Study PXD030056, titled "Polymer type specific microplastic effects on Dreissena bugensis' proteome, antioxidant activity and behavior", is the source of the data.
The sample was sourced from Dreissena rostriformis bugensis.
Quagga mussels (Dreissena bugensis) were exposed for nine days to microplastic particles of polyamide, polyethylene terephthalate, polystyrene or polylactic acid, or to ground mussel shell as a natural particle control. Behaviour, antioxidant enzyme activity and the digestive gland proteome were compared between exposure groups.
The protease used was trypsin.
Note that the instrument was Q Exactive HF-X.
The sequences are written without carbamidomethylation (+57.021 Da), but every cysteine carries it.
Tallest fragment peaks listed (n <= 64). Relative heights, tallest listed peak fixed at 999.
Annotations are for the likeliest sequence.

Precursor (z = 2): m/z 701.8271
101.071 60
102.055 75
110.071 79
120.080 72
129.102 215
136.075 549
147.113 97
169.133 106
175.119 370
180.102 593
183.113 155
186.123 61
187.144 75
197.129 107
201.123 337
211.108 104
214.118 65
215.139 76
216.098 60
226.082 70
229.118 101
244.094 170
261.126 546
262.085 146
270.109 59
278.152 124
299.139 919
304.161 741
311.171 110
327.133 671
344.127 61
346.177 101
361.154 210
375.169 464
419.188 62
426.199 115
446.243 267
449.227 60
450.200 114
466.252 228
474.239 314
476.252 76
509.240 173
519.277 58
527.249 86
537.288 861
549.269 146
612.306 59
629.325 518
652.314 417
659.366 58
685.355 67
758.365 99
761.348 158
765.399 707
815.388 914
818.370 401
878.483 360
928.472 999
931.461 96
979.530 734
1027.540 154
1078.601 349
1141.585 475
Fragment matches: y1 +K = 147.113 | y2 +M = 278.152 | y4 +GD = 450.200 | y5 +V = 549.269 | y7 +PD = 761.348 | y8 +G = 818.370 | y9 +L = 931.461 | b2 +EV = 229.118 | y1-H2O = 129.102 | y2-NH3 = 261.126 | y3-H2O = 375.169 | b2-H2O = 211.108 | a1 = 102.055 | a2 = 201.123
Sequences that fit:
  EVENLGPDVGDMK, probability 0.99
Mods: none
Elemental formula: C58H95N15O23S
Calculated mass: 1401.6446 Da
Intensity explained: 18%
Backbone bonds with an ion: 8 of 12
Probably mixed in: IM(+15.99)NVIGEPIDER (2+, m/z 701.35): y1 = 175.119 | y2 = 304.161 | y3 = 419.188 | b4 = 474.239 | y5 = 629.325 | y6 = 758.365 | y7 = 815.388 | y8 = 928.472 | y9 = 1027.540 | y10 = 1141.585